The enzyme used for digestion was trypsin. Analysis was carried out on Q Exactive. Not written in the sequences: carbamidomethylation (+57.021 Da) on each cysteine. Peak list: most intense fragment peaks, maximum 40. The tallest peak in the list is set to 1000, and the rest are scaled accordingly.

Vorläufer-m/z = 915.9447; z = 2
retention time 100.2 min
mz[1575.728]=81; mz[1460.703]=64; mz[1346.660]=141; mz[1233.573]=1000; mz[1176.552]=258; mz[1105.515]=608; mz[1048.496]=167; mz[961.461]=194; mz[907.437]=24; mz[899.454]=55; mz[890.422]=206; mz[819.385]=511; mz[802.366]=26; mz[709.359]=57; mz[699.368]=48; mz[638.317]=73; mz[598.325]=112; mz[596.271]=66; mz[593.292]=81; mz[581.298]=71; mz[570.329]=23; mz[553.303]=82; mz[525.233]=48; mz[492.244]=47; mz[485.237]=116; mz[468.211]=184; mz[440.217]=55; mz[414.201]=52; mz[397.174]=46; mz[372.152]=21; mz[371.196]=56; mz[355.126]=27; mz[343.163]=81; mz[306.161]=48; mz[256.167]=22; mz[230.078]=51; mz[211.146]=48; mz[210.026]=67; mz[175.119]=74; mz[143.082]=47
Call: AAIDNLGAGSAAPETWMR, near certain
Modifications: none
Theoretical neutral mass: 1829.8730 Da
Precursor error: +1.0 ppm
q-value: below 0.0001
Neutral mass: 1829.875 Da
Order not shown by the fragments: P13-E14
Fragment annotation:
y1	175.119
y2	306.161
y3	492.244
y4	593.292
y6	819.385
y7	890.422
y8	961.461
y9	1048.496
y10	1105.515
y11	1176.552
y12	1233.573
y13	1346.660
y14	1460.703
y15	1575.728
b2	143.082
b3	256.167
b4	371.196
b5	485.237
b6	598.325
y6-NH3	802.366
b5-NH3	468.211
b6-NH3	581.298
b7-NH3	638.317
b8-NH3	709.359
a6	570.329
precursor-NH3^2	907.437
int DN	230.078
int IDN	343.163
int AIDN	414.201